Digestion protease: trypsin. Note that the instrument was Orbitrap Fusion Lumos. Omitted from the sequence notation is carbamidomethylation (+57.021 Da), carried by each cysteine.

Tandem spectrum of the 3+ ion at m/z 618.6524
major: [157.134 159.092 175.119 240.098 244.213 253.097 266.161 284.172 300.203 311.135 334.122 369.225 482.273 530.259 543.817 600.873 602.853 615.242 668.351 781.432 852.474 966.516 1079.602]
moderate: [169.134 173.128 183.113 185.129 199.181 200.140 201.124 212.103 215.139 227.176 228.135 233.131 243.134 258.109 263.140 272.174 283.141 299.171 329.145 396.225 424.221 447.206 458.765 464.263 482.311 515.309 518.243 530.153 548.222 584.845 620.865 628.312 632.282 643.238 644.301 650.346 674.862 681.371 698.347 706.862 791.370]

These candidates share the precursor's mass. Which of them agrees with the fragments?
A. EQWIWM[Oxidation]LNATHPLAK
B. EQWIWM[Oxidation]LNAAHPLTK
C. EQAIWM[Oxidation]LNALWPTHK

Best fit: C
Compare the matched b and y ions: 2 for A, 2 for B and 11 for C.

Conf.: firm
Fragment annotation:
internal AI-CO 157.134
imm. W 159.092
internal AI 185.129
internal LN-CO 200.140
internal LN 228.135
b2-H2O 240.098
b2 258.109
y2-H2O 266.161
y2 284.172
internal LNA 299.171
b3-H2O 311.135
b3 329.145
internal WM[Oxidation] 334.122
b4-H2O 424.221
internal IWM[Oxidation] 447.206
y4-H2O 464.263
y4 482.273
internal AIWM[Oxidation] 518.243
b5 628.312
y5-H2O 650.346
y5 668.351
y11-CH4SO^2+ 674.862
y11-NH3^2+ 698.347
y11^2+ 706.862
y6 781.432
y7 852.474
y8 966.516
y9 1079.602